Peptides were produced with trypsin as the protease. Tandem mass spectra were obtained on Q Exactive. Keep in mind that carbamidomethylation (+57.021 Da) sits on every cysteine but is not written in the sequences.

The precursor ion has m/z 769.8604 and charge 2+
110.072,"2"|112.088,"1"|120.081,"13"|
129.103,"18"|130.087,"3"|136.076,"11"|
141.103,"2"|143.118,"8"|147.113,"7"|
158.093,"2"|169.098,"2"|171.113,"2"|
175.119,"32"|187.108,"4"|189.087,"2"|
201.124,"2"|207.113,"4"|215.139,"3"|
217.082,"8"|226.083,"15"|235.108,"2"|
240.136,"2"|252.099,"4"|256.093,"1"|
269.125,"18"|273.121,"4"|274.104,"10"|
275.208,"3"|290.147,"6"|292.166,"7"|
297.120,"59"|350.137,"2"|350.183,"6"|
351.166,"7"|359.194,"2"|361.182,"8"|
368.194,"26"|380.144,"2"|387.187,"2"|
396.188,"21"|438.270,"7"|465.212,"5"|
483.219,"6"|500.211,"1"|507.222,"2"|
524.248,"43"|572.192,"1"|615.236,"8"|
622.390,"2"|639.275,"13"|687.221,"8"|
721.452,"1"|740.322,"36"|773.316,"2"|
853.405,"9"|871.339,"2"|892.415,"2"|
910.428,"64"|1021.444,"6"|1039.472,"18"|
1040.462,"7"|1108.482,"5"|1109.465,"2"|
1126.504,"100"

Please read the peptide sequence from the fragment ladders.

In neutral form, the 2+ precursor at m/z 769.8604 has a mass of 1537.706 Da.

y ions: C-terminus first, starting mass water plus a proton (19.018):
y1 175.119: +156.101 = R
y2 290.147: +115.028 = D
y3 361.182: +71.035 = A
y4 524.248: +163.066 = Y
y5 639.275: +115.027 = D
y6 740.322: +101.047 = T
y7 853.405: +113.083 = L/I
y8 910.428: +57.023 = G
y9 1039.472: +129.044 = E
y10 1126.504: +87.032 = S
Interval from the last y ion to the full peptide (MH+): 412.21 = a gap, left open

Partial sequence: <gap 412.21>SEGLTDYADR. Leu and Ile weigh the same, so both are written L.

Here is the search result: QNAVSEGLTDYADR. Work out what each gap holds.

QNAV accounts for the 412.21 gap (calc. 412.207).
Its calculated mass is 1537.701 Da, and the precursor gives 1537.706.

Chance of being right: 99%
Peak annotations: 175.119 [y1], 290.147 [y2], 361.182 [y3], 524.248 [y4], 639.275 [y5], 740.322 [y6], 853.405 [y7], 910.428 [y8], 1039.472 [y9], 1126.504 [y10], 158.093 [y1-NH3], 273.121 [y2-NH3], 507.222 [y4-NH3], 892.415 [y8-H2O], 226.083 [b2-NH3], 297.120 [b3-NH3], 396.188 [b4-NH3], 483.219 [b5-NH3], 143.118 [internal-AV-CO], 169.098 [internal-VS-H2O], 171.113 [internal-AV], 187.108 [internal-VS], 189.087 [internal-SE-CO], 207.113 [internal-YA-CO], 215.139 [internal-LT], 217.082 [internal-SE], 235.108 [internal-YA], 256.093 [internal-SEG-H2O], 274.104 [internal-SEG], 350.137 [internal-DYA], 380.144 [internal-TDY], 387.187 [internal-AVSE], 112.088 [R-NH3 immonium], 136.076 [Y immonium]